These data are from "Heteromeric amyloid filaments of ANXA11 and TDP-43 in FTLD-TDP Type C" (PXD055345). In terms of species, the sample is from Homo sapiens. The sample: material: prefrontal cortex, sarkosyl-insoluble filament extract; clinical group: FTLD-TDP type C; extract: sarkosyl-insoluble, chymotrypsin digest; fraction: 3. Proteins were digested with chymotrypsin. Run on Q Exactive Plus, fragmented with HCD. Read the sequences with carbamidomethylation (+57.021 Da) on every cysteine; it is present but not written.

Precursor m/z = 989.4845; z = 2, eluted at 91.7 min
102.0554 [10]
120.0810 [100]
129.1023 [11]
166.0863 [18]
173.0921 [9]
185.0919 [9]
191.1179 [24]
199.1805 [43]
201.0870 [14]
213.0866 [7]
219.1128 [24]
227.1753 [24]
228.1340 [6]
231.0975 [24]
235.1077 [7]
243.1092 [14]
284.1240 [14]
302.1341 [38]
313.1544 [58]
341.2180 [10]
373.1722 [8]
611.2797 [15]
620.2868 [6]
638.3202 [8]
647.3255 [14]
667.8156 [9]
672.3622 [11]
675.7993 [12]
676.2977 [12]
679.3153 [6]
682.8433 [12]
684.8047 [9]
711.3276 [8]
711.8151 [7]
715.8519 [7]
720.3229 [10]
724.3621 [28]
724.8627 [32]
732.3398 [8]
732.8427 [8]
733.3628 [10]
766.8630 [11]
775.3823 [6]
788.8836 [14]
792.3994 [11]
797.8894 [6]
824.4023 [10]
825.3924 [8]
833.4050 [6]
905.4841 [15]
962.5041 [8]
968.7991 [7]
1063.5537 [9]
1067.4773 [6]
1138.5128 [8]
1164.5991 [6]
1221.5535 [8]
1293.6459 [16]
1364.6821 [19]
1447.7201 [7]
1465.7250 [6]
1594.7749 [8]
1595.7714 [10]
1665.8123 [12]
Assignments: imm E at 102.0554, imm F at 120.0810, y1 at 166.0863, internal AT at 173.0921, internal AF-CO at 191.1179, a2 at 199.1805, internal EA at 201.0870, internal TE-H2O at 213.0866, internal AF at 219.1128, b2 at 227.1753, internal IN at 228.1340, internal TE at 231.0975, internal NQ at 243.1092, internal TEA-H2O at 284.1240, internal TEA at 302.1341, y2 at 313.1544, b3 at 341.2180, internal ATEA at 373.1722, b6-NH3 at 638.3202, b12++ at 647.3255, b13++ at 682.8433, b14-H2O++ at 724.3621, b14-H2O++ 13C at 724.8627, b14++ at 733.3628, b15-H2O++ at 788.8836, b7 at 792.3994, b15++ at 797.8894, b16-H2O++ at 824.4023, b16++ at 833.4050, b8 at 905.4841, b9 at 962.5041, b10 at 1063.5537, b11 at 1164.5991, b12 at 1293.6459, b13 at 1364.6821, b14-H2O at 1447.7201, b14 at 1465.7250, b15 at 1594.7749, b15 13C at 1595.7714, b16 at 1665.8123
Interpretation: LINQGEHLGTTEATEAFF (very high, 99%)
Elemental formula: C88H132N22O30
Monoisotopic mass: 1976.9480 Da
Cleavages seen: 13 of 17
Protein match: Coatomer subunit gamma-1 (COPG1, Q9Y678)
Organism: Homo sapiens
Precursor neutral mass: 1976.954 Da
Order not shown by the fragments: Q4-H7